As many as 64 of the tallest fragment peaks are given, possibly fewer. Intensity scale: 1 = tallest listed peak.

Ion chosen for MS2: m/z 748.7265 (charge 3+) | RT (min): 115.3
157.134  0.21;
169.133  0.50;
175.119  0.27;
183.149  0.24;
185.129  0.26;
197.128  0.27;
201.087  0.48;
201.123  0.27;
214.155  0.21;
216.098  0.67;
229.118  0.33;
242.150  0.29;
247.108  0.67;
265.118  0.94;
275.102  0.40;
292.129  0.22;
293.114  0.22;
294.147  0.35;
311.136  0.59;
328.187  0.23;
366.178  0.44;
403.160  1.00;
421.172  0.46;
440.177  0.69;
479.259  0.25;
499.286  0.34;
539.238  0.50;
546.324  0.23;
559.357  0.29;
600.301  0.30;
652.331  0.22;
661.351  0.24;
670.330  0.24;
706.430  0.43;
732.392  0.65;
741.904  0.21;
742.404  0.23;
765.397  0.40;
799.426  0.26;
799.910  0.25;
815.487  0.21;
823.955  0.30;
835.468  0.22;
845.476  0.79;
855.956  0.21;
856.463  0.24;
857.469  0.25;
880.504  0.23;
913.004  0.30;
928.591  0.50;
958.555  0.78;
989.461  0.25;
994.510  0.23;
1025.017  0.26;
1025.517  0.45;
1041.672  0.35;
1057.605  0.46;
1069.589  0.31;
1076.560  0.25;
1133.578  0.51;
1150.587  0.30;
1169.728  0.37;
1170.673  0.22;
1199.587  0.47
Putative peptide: EYQIIDHLVGPTLKDEVM[Oxidation]K, 0.90
Modifications: oxidation on M18
Molecular formula: C100H162N24O32S
Monoisotopic mass: 2243.1508 Da
Precursor mass error: +3.1 ppm
Cleavages seen: 8 of 18
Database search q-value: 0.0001
Measured neutral mass: 2243.158 Da
Order not shown by the fragments: E1-Y2, H7-V9, P11-V17, M18-K19
Explained peaks: {"294.15": "y2", "1076.56": "y9", "1133.58": "y10", "741.90": "y13++", "799.43": "y14++", "855.96": "y15++", "293.11": "b2", "421.17": "b3", "1069.59": "y10-CH4SO", "823.96": "y15-CH4SO++", "275.10": "b2-H2O", "403.16": "b3-H2O", "994.51": "b8-H2O", "1150.59": "b10-H2O", "265.12": "a2", "366.18": "int. IDH", "479.26": "int. IIDH", "742.40": "y13++ isotope", "856.46": "y15++ isotope"}

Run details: Biological source: Arabidopsis thaliana. Digestion was done with trypsin. Recorded on Q Exactive Plus.